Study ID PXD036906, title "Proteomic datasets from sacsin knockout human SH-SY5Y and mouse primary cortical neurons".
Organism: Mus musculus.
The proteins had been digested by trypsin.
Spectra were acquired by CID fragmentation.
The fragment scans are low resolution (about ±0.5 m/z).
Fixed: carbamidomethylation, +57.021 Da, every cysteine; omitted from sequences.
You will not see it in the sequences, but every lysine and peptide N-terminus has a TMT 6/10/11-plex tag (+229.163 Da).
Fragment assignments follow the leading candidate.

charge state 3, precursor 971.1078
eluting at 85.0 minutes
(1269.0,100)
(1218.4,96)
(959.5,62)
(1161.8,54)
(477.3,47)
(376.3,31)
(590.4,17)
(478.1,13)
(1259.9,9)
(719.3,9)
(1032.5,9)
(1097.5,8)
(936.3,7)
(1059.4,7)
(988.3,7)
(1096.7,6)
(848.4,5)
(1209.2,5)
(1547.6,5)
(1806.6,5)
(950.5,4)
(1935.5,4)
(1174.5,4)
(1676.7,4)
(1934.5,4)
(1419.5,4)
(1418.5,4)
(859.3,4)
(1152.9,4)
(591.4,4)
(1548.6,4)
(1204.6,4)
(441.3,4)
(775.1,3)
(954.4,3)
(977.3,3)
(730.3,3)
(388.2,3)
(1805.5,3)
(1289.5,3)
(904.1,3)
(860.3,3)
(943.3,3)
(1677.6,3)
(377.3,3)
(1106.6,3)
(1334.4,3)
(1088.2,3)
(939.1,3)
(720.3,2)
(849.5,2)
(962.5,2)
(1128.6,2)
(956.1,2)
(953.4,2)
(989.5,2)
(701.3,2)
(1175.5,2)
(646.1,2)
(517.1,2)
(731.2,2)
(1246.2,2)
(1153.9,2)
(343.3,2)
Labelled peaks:
376.3,y1 +K
477.3,y2 +T
590.4,y3 +I
719.3,y4 +E
848.4,y5 +E
977.3,y6 +E
1106.6,y7 +E
962.5,y14++
343.3,b1 +I
730.3,b5
859.3,b6 +E
988.3,b7 +E
1059.4,b8 +A
1174.5,b9 +D
1289.5,b10 +D
1418.5,b11 +E
1547.6,b12 +E
1676.7,b13 +E
1805.5,b14 +E
1032.5,b16++ +EE
1161.8,b18++ +EE
1218.4,b19++ +I
1269.0,b20++ +T
953.4,y14-H2O++
517.1,a3
1259.9,b20-H2O++ or b20-NH3++
377.3,y1 iso1
478.1,y2 iso1
591.4,y3 iso1
720.3,y4 iso1
849.5,y5 iso1
989.5,b7 iso1
1175.5,b9 iso1
1419.5,b11 iso1
1548.6,b12 iso1
1677.6,b13 iso1
Best hit: ISDGQEEADDEEEEEEEEITK
Reliability: 0.99
Precursor error: -0.5 ppm
Intensity explained: 75%
Cleavages seen: 17 of 20
From protein: Protein canopy homolog 4 (Cnpy4, Q8BQ47)
Residues: 213-233
Stretches of unproven order: S2-Q5